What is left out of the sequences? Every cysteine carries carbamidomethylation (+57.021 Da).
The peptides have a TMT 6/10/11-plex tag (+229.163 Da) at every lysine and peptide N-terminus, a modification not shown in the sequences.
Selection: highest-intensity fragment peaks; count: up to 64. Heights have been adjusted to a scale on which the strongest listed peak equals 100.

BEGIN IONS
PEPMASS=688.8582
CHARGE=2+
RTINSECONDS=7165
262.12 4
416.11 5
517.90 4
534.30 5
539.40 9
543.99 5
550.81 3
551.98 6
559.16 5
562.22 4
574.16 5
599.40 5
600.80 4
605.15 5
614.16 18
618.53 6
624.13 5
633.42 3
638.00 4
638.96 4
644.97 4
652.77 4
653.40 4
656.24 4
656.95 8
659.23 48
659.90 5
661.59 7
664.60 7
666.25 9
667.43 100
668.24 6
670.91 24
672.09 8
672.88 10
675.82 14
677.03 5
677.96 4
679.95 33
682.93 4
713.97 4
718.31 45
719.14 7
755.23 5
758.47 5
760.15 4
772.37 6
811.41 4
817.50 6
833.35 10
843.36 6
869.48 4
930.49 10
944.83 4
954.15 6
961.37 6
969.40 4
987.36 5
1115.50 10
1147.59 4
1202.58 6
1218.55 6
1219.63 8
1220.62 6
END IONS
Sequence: WQDLASGGSAR (prob. 98%)
PTMs: only the fixed ones
Molecular formula: C56[13C]4H94N17[15N]O19
Precursor mass error: -2.1 ppm
Share of listed intensity explained: 34%
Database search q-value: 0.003
Source protein: Cytochrome P450 4F4 (Cyp4f4, P51869)
Organism: Rattus norvegicus
Precursor neutral mass: 1375.702 Da
Explained peaks: 659.23: b3, 718.31: y8, 679.95: precursor-H2O 2+, 930.49: b6, 833.35: y9, 719.14: y8 13C, 961.37: y10, 1202.58: b10, 843.36: b5, 772.37: b4, 416.11: b1, 605.15: y7, 987.36: b7, 534.30: y6, 969.40: b7-H2O

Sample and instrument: The sample was sourced from Rattus norvegicus. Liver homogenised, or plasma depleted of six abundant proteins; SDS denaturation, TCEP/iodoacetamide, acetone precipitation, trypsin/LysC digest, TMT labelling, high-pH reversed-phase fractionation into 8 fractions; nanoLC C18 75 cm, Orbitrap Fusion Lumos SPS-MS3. Sample conditions: strain: Han Wistar (RjHan:WI); time: 12 weeks on diet; diet: CDAA and CSAA animals mixed in one TMT plex. For digestion, trypsin was used. The mass spectrometer used was Orbitrap Fusion Lumos, with CID as the fragmentation method. Fragments were measured at unit resolution, so match them within 0.5 m/z.